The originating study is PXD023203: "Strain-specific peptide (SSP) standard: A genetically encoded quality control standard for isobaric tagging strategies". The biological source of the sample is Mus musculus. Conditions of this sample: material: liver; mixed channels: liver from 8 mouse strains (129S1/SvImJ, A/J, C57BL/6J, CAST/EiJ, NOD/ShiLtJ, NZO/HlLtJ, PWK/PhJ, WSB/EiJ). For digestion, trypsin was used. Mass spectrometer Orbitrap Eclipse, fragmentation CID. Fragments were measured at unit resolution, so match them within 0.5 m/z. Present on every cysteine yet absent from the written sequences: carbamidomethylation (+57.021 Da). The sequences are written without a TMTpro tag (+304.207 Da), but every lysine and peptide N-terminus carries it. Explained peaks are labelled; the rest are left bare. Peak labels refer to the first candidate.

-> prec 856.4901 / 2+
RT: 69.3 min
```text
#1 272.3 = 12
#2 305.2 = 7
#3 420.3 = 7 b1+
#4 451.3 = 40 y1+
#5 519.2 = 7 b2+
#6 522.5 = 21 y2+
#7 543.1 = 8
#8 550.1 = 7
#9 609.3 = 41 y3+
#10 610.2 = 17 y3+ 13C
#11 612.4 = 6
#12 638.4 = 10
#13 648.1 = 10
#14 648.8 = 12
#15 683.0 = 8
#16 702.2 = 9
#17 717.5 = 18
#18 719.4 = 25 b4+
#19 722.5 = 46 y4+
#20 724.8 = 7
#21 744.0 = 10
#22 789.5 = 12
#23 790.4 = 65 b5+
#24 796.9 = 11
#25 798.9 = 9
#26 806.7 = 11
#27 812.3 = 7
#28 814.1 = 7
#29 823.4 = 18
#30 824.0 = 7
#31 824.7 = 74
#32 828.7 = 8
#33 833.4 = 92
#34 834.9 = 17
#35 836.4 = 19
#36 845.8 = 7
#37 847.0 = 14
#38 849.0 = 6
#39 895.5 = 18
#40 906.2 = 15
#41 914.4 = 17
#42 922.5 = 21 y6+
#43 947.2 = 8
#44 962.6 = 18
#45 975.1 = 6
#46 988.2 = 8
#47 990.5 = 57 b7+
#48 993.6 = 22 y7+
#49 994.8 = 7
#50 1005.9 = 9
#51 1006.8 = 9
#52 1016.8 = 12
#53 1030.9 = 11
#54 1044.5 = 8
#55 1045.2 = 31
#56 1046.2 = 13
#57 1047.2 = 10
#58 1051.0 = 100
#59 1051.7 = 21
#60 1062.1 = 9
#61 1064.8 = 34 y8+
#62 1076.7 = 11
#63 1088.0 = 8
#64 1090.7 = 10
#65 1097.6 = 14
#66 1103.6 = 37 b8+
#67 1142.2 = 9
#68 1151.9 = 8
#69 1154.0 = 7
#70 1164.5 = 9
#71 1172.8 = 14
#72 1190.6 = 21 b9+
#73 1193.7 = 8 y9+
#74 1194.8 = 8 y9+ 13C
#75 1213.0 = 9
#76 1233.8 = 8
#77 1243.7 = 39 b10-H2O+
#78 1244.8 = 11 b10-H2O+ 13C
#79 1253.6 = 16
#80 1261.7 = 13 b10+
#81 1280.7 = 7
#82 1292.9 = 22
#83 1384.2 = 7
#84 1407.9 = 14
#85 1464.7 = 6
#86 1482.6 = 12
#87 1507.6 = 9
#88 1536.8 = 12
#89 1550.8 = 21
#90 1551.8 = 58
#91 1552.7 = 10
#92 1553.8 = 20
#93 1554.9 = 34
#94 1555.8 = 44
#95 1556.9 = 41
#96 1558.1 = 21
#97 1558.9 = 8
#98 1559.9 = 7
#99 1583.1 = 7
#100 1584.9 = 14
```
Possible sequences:
1) S(+27.99)VEAAAELSAK	90%
Precursor error: +0.4 ppm; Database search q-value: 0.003; Source protein: Parathymosin (Ptms, Q9D0J8); Organism: Mus musculus; Observed mass: 1710.966 Da; Residues the ladder does not order: A6-E7